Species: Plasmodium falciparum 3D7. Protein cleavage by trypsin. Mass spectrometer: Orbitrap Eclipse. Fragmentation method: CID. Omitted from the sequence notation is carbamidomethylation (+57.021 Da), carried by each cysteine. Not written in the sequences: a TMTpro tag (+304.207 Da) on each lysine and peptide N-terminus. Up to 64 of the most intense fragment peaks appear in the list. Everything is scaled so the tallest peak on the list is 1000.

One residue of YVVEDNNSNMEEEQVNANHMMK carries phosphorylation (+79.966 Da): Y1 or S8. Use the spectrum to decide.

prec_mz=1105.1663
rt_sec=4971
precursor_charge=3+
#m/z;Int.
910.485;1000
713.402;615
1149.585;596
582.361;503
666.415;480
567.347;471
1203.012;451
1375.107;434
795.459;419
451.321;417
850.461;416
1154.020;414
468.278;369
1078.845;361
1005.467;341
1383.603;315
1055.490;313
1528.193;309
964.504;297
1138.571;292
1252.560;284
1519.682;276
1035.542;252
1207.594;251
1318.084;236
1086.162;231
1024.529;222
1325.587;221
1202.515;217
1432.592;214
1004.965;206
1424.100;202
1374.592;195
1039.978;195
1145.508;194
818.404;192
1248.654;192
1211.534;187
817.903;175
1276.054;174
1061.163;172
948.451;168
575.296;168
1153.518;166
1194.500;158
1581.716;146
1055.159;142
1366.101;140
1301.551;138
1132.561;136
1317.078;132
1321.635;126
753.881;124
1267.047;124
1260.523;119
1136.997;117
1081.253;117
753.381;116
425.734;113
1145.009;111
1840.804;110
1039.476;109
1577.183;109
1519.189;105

The modification is located at S8, i.e. YVVEDNNS[+79.9663]NMEEEQVNANHMMK. A fit to b2+ at 567.347, b3+ at 666.415 and b5+ at 910.485 is obtained with S8 and not with Y1.

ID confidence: 0.99
Assignments: 451.32 y1+ +K, 582.36 y2+ +M, 713.40 y3+ +M, 850.46 y4+ +H, 425.73 y4++, 964.50 y5+ +N, 1035.54 y6+ +A, 1149.59 y7+ +N, 575.30 y7++, 1248.65 y8+ +V, 753.38 y10++ +EQ, 817.90 y11++ +E, 1004.97 y14++ +NME, 1202.52 y17++ +NNS[+79.9663], 468.28 b1+ +Y, 567.35 b2+ +V, 666.42 b3+ +V, 795.46 b4+ +E, 910.49 b5+ +D, 1024.53 b6+ +N, 1138.57 b7+ +N, 1132.56 y7-NH3+, 1039.48 y15-H3PO4++, 1153.52 y17-H3PO4++, 1207.59 b8-H3PO4+, 1321.64 b9-H3PO4+, 1581.72 b11-H3PO4+, 753.88 y10++ isotope, 818.40 y11++ isotope, 1005.47 y14++ isotope, 1039.98 y15-H3PO4++ isotope, 1154.02 y17-H3PO4++ isotope, 1203.01 y17++ isotope